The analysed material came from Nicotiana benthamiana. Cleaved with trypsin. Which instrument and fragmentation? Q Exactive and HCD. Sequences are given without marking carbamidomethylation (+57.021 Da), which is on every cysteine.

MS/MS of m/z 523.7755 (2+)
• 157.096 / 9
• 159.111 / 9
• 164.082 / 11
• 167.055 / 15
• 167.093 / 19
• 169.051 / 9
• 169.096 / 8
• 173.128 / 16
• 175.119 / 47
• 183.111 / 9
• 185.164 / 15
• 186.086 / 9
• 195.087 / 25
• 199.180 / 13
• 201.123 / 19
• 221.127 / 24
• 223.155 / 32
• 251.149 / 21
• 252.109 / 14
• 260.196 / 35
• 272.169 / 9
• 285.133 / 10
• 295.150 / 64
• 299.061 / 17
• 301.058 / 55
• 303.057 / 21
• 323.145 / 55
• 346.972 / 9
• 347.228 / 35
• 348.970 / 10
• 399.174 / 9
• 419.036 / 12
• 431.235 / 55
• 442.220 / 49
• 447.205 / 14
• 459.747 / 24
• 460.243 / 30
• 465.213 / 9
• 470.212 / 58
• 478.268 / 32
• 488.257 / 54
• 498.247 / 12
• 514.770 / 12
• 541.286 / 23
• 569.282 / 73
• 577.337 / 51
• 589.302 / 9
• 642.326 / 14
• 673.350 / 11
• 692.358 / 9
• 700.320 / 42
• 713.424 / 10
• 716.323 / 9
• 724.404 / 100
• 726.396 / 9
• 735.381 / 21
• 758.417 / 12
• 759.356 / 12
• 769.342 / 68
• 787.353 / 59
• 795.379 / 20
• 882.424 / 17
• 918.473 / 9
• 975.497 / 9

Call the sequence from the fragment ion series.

Charge 2+ and m/z 523.7755 put the neutral mass of the precursor at 1045.536 Da.

Beginning at water plus a proton (19.018), read the y ions from the C-terminus:
y2 260.196: +241.178 = a gap that could be K + L/I
y3 347.228: +87.032 = S
y4 478.268: +131.040 = M
y5 577.337: +99.069 = V
y6 724.404: +147.067 = F
y(n) 975.497: +251.093 = a gap that could be H + N
End of the y ladder to MH+: 71.05 = A

b ladder (N-terminus first), start = proton (1.007):
b(n) 186.086: +185.079 = a gap that could be A + N, or G + Q
b(n) 323.145: +137.059 = H
b(n) 470.212: +147.067 = F
b(n) 569.282: +99.070 = V
b(n) 700.320: +131.038 = M
b(n) 787.353: +87.033 = S
Remaining mass between the last b ion and MH+ - H2O: 241.18 = a gap that could be K + L/I

Given the precursor mass, the b ion at 186.086 and the y ion at 975.497 break bonds that are 114.03 apart: maybe N, or G + G

From these steps alone: A<gap 114.03>HFVMS<gap 241.178>.

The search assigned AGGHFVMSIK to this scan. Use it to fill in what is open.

GG weighs 114.043, for the gap of 114.03.
IK weighs 241.179, for the gap of 241.178.
Whole peptide: calculated 1045.538 Da, measured 1045.536.

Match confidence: secure, 99%
Explained peaks: internal GH-28 167.093, internal SI-28 173.128, internal SI-18 183.111, b3 186.086, internal GH 195.087, internal SI 201.123, internal GGH 252.109, y2 260.196, internal HF 285.133, a4 295.150, b4 323.145, y3 347.228, internal GGHF 399.174, y7^2+ 431.235, a5 442.220, y8^2+ 459.747, internal FVMS 465.213, b5 470.212, y4 478.268, y9^2+ 488.257, prec-18^2+ 514.770, a6 541.286, b6 569.282, y5 577.337, b7 700.320, y6 724.404, a8 759.356, b8-18 769.342, b8 787.353, b9-18 882.424, y9 975.497